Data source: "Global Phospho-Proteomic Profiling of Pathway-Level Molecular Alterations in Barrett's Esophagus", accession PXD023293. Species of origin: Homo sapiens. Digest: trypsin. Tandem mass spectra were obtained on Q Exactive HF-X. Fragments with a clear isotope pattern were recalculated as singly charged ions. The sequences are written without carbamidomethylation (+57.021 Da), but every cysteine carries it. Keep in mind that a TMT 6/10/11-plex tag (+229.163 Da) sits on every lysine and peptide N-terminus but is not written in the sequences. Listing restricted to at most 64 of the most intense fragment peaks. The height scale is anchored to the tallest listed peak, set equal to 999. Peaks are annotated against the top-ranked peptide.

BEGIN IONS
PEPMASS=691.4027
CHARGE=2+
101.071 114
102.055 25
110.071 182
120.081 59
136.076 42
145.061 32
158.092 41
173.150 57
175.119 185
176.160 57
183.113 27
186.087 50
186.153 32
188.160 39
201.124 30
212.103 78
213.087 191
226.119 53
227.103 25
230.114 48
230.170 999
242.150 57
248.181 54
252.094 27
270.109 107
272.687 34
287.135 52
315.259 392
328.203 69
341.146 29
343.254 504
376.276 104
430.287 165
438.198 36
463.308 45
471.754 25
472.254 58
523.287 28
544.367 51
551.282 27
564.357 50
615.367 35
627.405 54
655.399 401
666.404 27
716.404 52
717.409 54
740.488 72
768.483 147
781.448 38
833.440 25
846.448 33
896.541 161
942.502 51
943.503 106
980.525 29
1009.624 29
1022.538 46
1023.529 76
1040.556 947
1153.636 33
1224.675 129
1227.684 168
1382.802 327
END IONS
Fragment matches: 175.12 -> y1 +R | 716.40 -> y6 | 942.50 -> y8 +PE | 471.75 -> y8++ | 343.25 -> b1 +L | 666.40 -> b4 +PPE | 158.09 -> y1-NH3 | 472.25 -> y4-NH3 | 315.26 -> a1 | 102.06 -> imm. E | 230.17 -> intact tag
Proposed peptide: LPPENLSNLR [90%]
Modified residues: only the fixed ones
Chemical formula: C58[13C]4H105N16[15N]O18
Bond coverage: 4 of 9
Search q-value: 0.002
Precursor neutral mass: 1380.791 Da
Residues whose order the peaks leave open: P3-E4, N5-L9